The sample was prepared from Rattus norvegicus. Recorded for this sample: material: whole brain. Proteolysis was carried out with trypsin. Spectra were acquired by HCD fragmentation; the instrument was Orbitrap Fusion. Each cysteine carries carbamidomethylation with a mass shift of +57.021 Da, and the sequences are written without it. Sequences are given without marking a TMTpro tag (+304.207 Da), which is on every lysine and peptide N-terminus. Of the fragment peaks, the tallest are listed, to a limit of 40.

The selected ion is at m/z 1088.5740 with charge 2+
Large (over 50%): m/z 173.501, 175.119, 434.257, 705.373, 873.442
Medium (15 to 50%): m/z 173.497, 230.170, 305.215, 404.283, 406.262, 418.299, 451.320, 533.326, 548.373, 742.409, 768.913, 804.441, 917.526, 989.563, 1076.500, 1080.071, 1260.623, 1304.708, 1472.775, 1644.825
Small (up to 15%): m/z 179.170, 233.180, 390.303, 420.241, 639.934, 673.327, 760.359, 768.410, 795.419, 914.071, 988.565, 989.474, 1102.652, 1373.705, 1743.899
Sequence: EVGDVIALSDISPSGAADR
Estimated confidence: confident, 99%
Formula: C86[13C]7H155N23[15N]2O34
Monoisotopic mass: 2175.1344 Da
Explained intensity: 49%
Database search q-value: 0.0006
From protein: Protein Aster-A (Gramd1a, Q3KR56)
Taxon: Rattus norvegicus
Order not fixed by the main ion series: G3-D4, L8-D10, P13-D18
Ions assigned: 175.119 is y1 +R, 673.327 is y7, 760.359 is y8 +S, 873.442 is y9 +I, 434.257 is b1 +E, 533.326 is b2 +V, 705.373 is b4 +GD, 804.441 is b5 +V, 917.526 is b6 +I, 988.565 is b7 +A, 406.262 is a1, 1080.071 is precursor-NH3^2, 305.215 is intact tag, 989.563 is b7 13C